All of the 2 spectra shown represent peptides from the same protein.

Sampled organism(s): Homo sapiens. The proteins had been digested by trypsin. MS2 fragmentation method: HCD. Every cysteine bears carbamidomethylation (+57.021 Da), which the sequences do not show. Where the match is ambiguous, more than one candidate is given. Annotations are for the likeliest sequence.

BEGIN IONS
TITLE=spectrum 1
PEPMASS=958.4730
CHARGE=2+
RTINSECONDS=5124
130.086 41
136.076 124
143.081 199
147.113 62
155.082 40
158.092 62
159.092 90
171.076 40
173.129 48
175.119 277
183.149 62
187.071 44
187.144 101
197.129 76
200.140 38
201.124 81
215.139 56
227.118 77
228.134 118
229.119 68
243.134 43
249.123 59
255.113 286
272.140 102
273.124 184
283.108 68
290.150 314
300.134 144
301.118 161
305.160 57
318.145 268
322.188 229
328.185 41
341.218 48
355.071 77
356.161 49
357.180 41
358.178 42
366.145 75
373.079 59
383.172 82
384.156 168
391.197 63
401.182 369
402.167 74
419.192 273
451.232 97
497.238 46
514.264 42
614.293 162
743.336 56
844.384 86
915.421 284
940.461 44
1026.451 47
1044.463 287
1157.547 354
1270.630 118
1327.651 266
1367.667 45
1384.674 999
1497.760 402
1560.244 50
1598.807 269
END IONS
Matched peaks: 175.12 -> y1 +R, 322.19 -> y2 +F, 451.23 -> y3 +E, 614.29 -> y4 +Y, 743.34 -> y5 +E, 844.38 -> y6 +T, 915.42 -> y7 +A, 1044.46 -> y8 +E, 1157.55 -> y9 +L, 1270.63 -> y10 +L, 1327.65 -> y11 +G, 1384.67 -> y12 +G, 1497.76 -> y13 +I, 1598.81 -> y14 +T, 171.08 -> b1 +[+42.0106]-Q, 318.15 -> b2 +F, 419.19 -> b3 +T, 158.09 -> y1-NH3, 305.16 -> y2-NH3, 1026.45 -> y8-H2O, 300.13 -> b2-H2O, 301.12 -> b2-NH3, 401.18 -> b3-H2O, 402.17 -> b3-NH3, 514.26 -> b4-H2O, 143.08 -> a1, 290.15 -> a2, 391.20 -> a3, 187.14 -> TI-CO internal, 197.13 -> TI-H2O internal, 215.14 -> TI internal, 228.13 -> IGG internal, 243.13 -> LE internal, 249.12 -> FT internal, 341.22 -> IGGL internal, 136.08 -> Imm-Y
Peptide call: [+42.0106]-QFTIGGLLEATEYEFR
ID confidence: 99%

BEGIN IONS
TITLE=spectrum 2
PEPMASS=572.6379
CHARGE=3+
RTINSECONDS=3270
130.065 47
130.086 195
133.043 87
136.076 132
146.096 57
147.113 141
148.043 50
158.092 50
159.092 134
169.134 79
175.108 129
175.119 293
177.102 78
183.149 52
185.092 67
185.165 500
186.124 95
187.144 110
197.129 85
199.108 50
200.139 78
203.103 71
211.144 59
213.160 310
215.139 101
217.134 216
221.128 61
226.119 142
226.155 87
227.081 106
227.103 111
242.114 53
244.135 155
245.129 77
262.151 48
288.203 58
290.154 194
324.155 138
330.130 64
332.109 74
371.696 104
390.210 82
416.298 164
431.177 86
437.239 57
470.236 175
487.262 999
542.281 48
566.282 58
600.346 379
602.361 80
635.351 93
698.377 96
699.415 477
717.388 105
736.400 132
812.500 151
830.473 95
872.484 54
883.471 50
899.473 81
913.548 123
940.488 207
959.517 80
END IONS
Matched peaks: 175.12 -> y1 +R, 262.15 -> y2 +S, 390.21 -> y3 +Q, 487.26 -> y4 +P, 244.14 -> y4²⁺, 600.35 -> y5 +I, 699.42 -> y6 +V, 812.50 -> y7 +L, 913.55 -> y8 +T, 213.16 -> b2 +LV, 542.28 -> b5 +VDD, 158.09 -> y1-NH3, 470.24 -> y4-NH3, 185.17 -> a2, 183.15 -> IP-CO internal, 187.14 -> TL-CO internal, 197.13 -> TL-H2O internal, 211.14 -> IP internal, 215.14 -> TL internal, 226.12 -> PQ internal, 330.13 -> VDD internal, 332.11 -> DDT internal, 431.18 -> VDDT internal, 133.04 -> Imm-C(cam)
Peptide call: LVVDDTCTLVIPQSR
ID confidence: 99%

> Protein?
Titin (TTN, Q8WZ42).